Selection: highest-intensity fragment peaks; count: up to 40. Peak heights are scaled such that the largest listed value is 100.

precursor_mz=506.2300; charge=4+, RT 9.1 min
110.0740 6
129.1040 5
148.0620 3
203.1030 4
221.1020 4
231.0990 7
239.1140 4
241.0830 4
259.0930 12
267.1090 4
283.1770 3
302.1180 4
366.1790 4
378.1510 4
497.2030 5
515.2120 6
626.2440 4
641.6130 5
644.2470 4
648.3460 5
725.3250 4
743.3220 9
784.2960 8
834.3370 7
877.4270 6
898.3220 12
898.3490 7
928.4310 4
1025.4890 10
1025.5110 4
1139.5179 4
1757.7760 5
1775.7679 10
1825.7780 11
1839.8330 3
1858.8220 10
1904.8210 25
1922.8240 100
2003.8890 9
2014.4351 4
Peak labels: 148.0620: y1 +E; 378.1510: y3 +TE; 515.2120: y4 +H; 644.2470: y5 +E; 743.3220: y6 +V; 928.4310: y8 +GK; 1025.4890: y9 +P; 1139.5179: y10 +N; 1825.7780: y16; 1922.8240: y17 +P; 641.6130: y17^3; 259.0930: y2-H2O; 497.2030: y4-H2O; 626.2440: y5-H2O; 1858.8220: y17-CH4SO; 1904.8210: y17-H2O; 203.1030: int(TE-CO); 221.1020: int(HT-H2O); 231.0990: int(TE); 239.1140: int(HT); 267.1090: int(EH); 283.1770: int(PGK); 302.1180: int(PGM[Oxidation]); 366.1790: int(VEH); 648.3460: int(PGKVEH); 110.0740: imm. H
Proposed peptide: VPGM[Oxidation]HTEDNPGKVEHTEE (prob. 95%)
Modifications: oxidation on M4; Mass error: +5.6 ppm; Share of listed intensity explained: 75%; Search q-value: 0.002; Protein's organism: Homo sapiens; Measured neutral mass: 2020.891 Da; Order not fixed by the main ion series: G3-D8, G11-K12, T16-E17

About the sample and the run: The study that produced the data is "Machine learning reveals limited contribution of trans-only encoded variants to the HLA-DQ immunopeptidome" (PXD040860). The sample under study is from Homo sapiens. Recorded for this sample: run type: fraction series; strain: IHW09090; material: HLA-homozygous B lymphoblastoid cells; medium: RPMI with 15% fetal bovine serum and sodium pyruvate; extract: HLA-DQ-bound peptides (SPVL3 antibody affinity eluate); fraction: RP-HPLC fraction 16. The samples were not digested with a protease. The data come from TripleTOF 5600.